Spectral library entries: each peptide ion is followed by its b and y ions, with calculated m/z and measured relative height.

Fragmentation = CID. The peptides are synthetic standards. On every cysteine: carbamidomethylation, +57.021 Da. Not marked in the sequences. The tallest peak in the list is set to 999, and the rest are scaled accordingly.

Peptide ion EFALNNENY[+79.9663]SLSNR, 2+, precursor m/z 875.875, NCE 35
348.155 10 b3
376.194 60 y3
461.239 10 b4
489.278 50 y4
575.282 20 b5
576.310 90 y5
645.759 40 y10²⁺
689.325 20 b6
702.301 80 y11²⁺
737.820 80 y12²⁺
811.354 999 y13²⁺
818.368 40 b7
819.340 70 y6
933.383 100 y7
1062.425 20 y8
1175.441 30 b9
1176.468 130 y9
1262.473 20 b10
1290.511 120 y10
1375.557 20 b11
1403.595 20 y11
1576.632 10 b13

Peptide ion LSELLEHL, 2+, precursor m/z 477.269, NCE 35
201.123 403 b2
256.147 35 y4²⁺
269.161 158 y2
312.689 53 y5²⁺
330.166 210 b3
377.211 70 y6²⁺
398.203 719 y3
411.721 701 b7²⁺
420.727 158 y7²⁺
443.250 333 b4
511.287 719 y4
556.334 245 b5
624.372 526 y5
685.377 53 b6
753.414 999 y6
822.436 280 b7
840.446 368 y7

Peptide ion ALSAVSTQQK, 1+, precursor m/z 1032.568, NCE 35
343.198 40 b4
403.230 90 y3
442.266 220 b5
504.278 400 y4
529.298 70 b6
591.310 999 y5
630.346 60 b7
690.378 400 y6
758.404 180 b8
761.415 270 y7
848.447 609 y8
886.463 220 b9
961.531 30 y9

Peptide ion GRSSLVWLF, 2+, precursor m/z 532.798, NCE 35
166.086 40 y1
279.170 100 y2
393.716 50 b7²⁺
450.259 999 b8²⁺
465.250 150 y3
501.278 30 b5
564.318 20 y4
600.346 210 b6
786.426 200 b7
899.510 160 b8

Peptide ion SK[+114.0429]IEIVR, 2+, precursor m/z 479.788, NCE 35
175.119 120 y1
274.187 120 y2
330.177 260 b2
387.271 150 y3
436.272 80 y6²⁺
443.261 260 b3
516.314 390 y4
572.304 60 b4
629.398 999 y5
685.388 80 b5
784.456 130 b6

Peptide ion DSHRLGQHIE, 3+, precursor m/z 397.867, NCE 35
148.060 256 y1
203.066 38 b2
248.617 26 b4²⁺
261.145 256 y2
292.145 13 y5²⁺
305.159 51 b5²⁺
333.670 38 b6²⁺
340.125 77 b3
348.687 167 y6²⁺
426.738 154 y7²⁺
466.228 999 b8²⁺
495.267 487 y8²⁺
496.226 90 b4
522.770 564 b9²⁺
526.262 13 y4
583.283 38 y5
609.310 13 b5
696.367 38 y6
794.390 64 b7
931.449 13 b8